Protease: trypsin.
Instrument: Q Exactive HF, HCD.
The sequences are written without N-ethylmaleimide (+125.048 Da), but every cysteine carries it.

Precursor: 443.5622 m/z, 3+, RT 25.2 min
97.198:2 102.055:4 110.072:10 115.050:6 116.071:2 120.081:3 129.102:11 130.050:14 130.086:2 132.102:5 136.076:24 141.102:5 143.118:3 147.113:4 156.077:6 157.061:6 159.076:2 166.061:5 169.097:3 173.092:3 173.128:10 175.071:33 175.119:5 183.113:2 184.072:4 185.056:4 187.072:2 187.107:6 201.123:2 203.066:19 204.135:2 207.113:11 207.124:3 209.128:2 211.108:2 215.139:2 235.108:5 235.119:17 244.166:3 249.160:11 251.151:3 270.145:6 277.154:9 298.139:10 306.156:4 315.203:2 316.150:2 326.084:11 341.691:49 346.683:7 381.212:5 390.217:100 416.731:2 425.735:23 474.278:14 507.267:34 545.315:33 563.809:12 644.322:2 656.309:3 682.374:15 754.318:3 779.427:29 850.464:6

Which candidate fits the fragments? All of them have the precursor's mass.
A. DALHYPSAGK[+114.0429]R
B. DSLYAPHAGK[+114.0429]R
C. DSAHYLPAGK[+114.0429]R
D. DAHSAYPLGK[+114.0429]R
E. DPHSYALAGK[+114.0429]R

Pick B, DSLYAPHAGK[+114.0429]R.

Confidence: 99%
Fragment annotation: imm(H) 110.072 | imm(Y) 136.076 | internal AP-28 141.102 | internal AP 169.097 | internal SL-28 173.128 | a2 175.071 | y1 175.119 | internal SL-18 183.113 | b2-18 185.056 | internal SL 201.123 | b2 203.066 | internal YA-28 207.113 | internal PH-28 207.124 | internal YA 235.108 | internal PH 235.119 | internal LY-28 249.160 | internal LY 277.154 | b3-18 298.139 | internal APH 306.156 | b3 316.150 | y5(2+) 341.691 | y6(2+) 390.217 | y7(2+) 425.735 | y3 474.278 | y8(2+) 507.267 | y4 545.315 | y9(2+) 563.809 | y5 682.374 | y6 779.427 | y7 850.464